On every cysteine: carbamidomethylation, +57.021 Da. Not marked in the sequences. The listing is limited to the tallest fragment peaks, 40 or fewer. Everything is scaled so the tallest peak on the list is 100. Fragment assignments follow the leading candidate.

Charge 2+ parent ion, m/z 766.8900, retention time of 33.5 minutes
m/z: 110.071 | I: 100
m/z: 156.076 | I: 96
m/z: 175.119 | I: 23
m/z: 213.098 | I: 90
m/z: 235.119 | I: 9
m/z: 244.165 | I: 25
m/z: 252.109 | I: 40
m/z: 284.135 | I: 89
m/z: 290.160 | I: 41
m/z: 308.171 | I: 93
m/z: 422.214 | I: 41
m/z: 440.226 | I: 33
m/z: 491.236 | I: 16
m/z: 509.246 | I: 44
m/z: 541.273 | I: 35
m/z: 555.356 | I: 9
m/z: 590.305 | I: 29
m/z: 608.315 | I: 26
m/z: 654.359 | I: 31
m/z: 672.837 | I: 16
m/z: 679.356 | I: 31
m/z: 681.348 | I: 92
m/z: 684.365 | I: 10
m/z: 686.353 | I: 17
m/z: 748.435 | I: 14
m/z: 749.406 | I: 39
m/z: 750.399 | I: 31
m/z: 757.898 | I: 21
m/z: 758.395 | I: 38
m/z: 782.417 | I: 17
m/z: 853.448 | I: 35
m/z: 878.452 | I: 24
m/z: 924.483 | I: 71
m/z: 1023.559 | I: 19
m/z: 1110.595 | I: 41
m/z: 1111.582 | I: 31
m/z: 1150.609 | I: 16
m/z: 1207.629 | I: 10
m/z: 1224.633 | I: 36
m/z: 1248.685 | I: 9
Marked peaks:
y1 156.076
y2 213.098
y3 284.135
y5 440.226
y6 541.273
y7 654.359
y8 782.417
y9 853.448
y10 924.483
y11 1023.559
y12 1110.595
y13 1224.633
y14(2+) 681.348
b3 308.171
b4 422.214
b5 509.246
b6 608.315
b7 679.356
b8 750.399
b9 878.452
b13 1248.685
y14-17(2+) 672.837
b3-18 290.160
b5-18 491.236
b6-18 590.305
prec-17(2+) 757.898
int(HN) 252.109
Imm-H 110.071
prec-17(2+) isotope 758.395
Interpretation: AVHNSVAAQLTGVAGH via the M+1 peak
How sure: highly likely
Molecular formula: C65H106N22O21; Calculated mass: 1530.7903 Da; Intensity explained: 86%; Cleavages seen: 13 of 15; Source protein: Zinc finger CCHC domain-containing protein 3 (ZCCHC3, Q9NUD5); Location: 388-403; Protein's organism: Homo sapiens; Precursor neutral mass: 1531.765 Da (M+1 peak); Order not shown by the fragments: A1-V2, G12-V13

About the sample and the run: The sample originates from Homo sapiens. Dissociation method: HCD.